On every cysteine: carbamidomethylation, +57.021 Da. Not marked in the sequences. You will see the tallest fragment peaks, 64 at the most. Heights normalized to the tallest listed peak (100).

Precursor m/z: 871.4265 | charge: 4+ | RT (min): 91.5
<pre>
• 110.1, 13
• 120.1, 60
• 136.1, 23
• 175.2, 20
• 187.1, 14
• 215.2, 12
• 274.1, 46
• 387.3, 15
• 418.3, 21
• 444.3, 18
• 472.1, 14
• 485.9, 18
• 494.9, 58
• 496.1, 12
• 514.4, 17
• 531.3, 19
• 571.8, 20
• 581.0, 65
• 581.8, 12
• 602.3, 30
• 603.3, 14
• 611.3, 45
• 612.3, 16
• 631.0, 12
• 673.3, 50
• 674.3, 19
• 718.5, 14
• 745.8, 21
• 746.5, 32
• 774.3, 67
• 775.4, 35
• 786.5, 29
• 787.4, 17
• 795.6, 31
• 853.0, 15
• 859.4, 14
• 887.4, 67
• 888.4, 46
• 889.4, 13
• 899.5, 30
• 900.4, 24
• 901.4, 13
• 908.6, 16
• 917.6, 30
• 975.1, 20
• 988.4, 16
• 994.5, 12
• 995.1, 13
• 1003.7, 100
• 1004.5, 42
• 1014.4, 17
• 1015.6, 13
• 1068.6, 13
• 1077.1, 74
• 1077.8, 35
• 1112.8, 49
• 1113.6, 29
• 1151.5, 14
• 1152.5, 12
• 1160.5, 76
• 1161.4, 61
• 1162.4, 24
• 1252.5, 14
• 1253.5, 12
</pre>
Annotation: y(1) (175.2), y(3) (418.3), y(4) (531.3), y(5) (602.3), y(6) (673.3), y(7) (786.5), y(8) (899.5), y(9) (1014.4), y(10) (1151.5), y(11) (1252.5), y(13)++ (745.8), y(14)++ (795.6), y(15)++ (853.0), y(16)++ (917.6), y(17)++ (975.1), y(18)++ (1003.7), y(19)++ (1077.1), y(19)+++ (718.5), y(20)++ (1112.8), b(5) (611.3), b(6) (774.3), b(7) (887.4), b(7)++ (444.3), b(8) (988.4), b(8)++ (494.9), b(10) (1160.5), b(10)++ (581.0), y(18)-H2O++ (994.5), immonium H (110.1), immonium F (120.1), immonium Y (136.1), y(5) iso1 (603.3), b(5) iso1 (612.3), y(6) iso1 (674.3), b(6) iso1 (775.4), y(7) iso1 (787.4), b(7) iso1 (888.4), y(9) iso1 (1015.6), y(10) iso1 (1152.5), b(10) iso1 (1161.4), y(11) iso1 (1253.5)
Likeliest peptide: RPLEDYLTGDVAFGDEDVHTTHDLLAAINER
Chance of being right: 99%
PTMs: none | Chemical formula: C151H232N42O53 | Cleavages seen: 23 of 30 | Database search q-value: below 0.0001 | Organism: Salmonella phage | Precursor neutral mass: 3481.677 Da | Residues whose order the peaks leave open: R1-D5, G9-D10, H19-T20, N29-E30

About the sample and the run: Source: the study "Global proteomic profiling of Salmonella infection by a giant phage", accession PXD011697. Species of origin: Salmonella phage SPN3US. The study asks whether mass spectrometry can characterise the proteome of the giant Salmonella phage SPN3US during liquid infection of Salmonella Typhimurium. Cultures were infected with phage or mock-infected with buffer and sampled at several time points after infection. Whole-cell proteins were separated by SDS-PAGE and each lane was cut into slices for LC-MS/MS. The sample: material: cells; medium: M9CA medium with glucose. Proteins were proteolysed with trypsin. Instrument used: Orbitrap Fusion Lumos. Fragment m/z values are accurate only to about 0.5.